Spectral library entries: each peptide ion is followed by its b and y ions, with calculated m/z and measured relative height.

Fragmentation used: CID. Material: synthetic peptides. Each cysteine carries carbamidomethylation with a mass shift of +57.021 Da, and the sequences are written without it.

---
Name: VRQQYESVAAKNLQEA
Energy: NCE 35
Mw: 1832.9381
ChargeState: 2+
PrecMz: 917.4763
mz: [347.1561, 384.2354, 422.7298, 460.2402, 495.7538, 512.2939, 531.2723, 566.7909, 574.2831, 580.3013, 630.8384, 675.3573, 687.8599, 702.3781, 725.8622, 744.4019, 773.4152, 804.3999, 808.4312, 844.4523, 867.9421, 872.9525, 891.4319, 943.5208, 990.5003, 1030.5527, 1061.5375, 1132.5746, 1159.5953, 1260.6696, 1322.6587, 1374.7124, 1487.7965, 1578.7759]
h: [3, 2, 4, 2, 2, 7, 2, 2, 5, 1, 4, 12, 27, 25, 2, 18, 23, 43, 15, 28, 1, 47, 14, 4, 74, 16, 85, 100, 4, 75, 3, 12, 14, 2]
annotation: ["y3+", "b3+", "y8++", "y4+", "b8++", "b4+", "b9++", "b10++", "y5+", "y11++", "b11++", "b5+", "b12++", "y6+", "y13++", "b13++", "y7+", "b6+", "b14++", "y8+", "y15++", "b15++", "b7+", "y9+", "b8+", "y10+", "b9+", "b10+", "y11+", "b11+", "y12+", "b12+", "b13+", "y14+"]

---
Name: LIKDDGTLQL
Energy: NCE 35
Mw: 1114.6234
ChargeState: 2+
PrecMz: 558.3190
mz: [227.1754, 260.1605, 355.2704, 373.2445, 428.7424, 445.2349, 470.2973, 474.2922, 492.7717, 501.7769, 531.3137, 585.3243, 743.3934, 761.3676, 856.4775, 889.4625, 984.5360]
h: [18, 24, 12, 6, 12, 100, 18, 29, 82, 24, 6, 6, 18, 6, 35, 47, 12]
annotation: ["b2+", "y2+", "b3+", "y3+", "b8++", "y8++", "b4+", "y4+", "b9++", "y9++", "y5+", "b5+", "b7+", "y7+", "b8+", "y8+", "b9+"]

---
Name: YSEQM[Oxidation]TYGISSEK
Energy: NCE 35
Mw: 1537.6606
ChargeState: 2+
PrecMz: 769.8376
mz: [251.1026, 276.1554, 363.1874, 380.1452, 392.1978, 450.2195, 508.2038, 516.2393, 563.3035, 580.2686, 620.3250, 644.7899, 655.2392, 688.3059, 756.2869, 783.3883, 884.4360, 919.3502, 976.3717, 1031.4714, 1089.4557, 1159.5299, 1176.4878, 1263.5198, 1288.5725, 1375.6046, 1392.5624]
h: [3, 5, 18, 4, 1, 97, 12, 2, 15, 14, 100, 21, 14, 15, 12, 47, 71, 19, 5, 58, 40, 32, 6, 2, 11, 4, 6]
annotation: ["b2+", "y2+", "y3+", "b3+", "y7++", "y4+", "b4+", "y9++", "y5+", "y10++", "y6+", "y11++", "b5+", "y12++", "b6+", "y7+", "y8+", "b7+", "b8+", "y9+", "b9+", "y10+", "b10+", "b11+", "y11+", "y12+", "b12+"]

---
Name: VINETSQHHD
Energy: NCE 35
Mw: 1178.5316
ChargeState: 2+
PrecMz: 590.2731
mz: [213.1598, 271.1037, 327.2027, 362.6541, 408.1626, 456.2453, 484.1968, 523.7543, 536.2212, 540.7389, 623.2532, 724.3009, 853.3435, 967.3864]
h: [8, 8, 12, 4, 12, 8, 100, 46, 17, 33, 29, 38, 29, 67]
annotation: ["b2+", "y2+", "b3+", "y6++", "y3+", "b4+", "y8++", "b9++", "y4+", "y9++", "y5+", "y6+", "y7+", "y8+"]